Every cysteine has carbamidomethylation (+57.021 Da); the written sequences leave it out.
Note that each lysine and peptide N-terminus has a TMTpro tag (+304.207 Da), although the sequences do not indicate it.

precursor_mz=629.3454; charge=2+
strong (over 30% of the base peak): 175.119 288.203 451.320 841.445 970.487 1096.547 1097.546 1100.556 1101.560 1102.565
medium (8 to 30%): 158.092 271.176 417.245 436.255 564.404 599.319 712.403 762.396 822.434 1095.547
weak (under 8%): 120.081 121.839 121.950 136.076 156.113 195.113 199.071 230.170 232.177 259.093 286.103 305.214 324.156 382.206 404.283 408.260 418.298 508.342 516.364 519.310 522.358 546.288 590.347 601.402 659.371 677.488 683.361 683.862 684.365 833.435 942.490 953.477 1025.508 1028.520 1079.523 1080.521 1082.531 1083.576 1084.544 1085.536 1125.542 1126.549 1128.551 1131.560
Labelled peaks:
175.119: y(1) +R
288.203: y(2) +L
417.245: y(3) +E
546.288: y(4) +E
659.371: y(5) +I
822.434: y(6) +Y
436.255: b(1) +M
599.319: b(2) +Y
712.403: b(3) +I
841.445: b(4) +E
970.487: b(5) +E
1083.576: b(6) +L
158.092: y(1)-NH3
271.176: y(2)-NH3
408.260: a(1)
942.490: a(5)
136.076: Imm-Y
305.214: tag ion
Best candidate: MYIEELR
P(correct): 0.99
Molecular formula: C50[13C]7H93N11[15N]2O16S
Monoisotopic mass: 1256.6759 Da
Matched intensity: 36%
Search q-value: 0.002
Protein's organism: Mus musculus
Cleavage: one end was not made by the enzyme

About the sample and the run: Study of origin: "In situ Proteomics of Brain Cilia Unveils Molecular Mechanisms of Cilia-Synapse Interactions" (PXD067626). The origin of the sample is Mus musculus. Conditions of this sample: extract: streptavidin-enriched biotinylated proteins; fraction: fraction 4. Digest: trypsin. MS/MS fragmentation: HCD.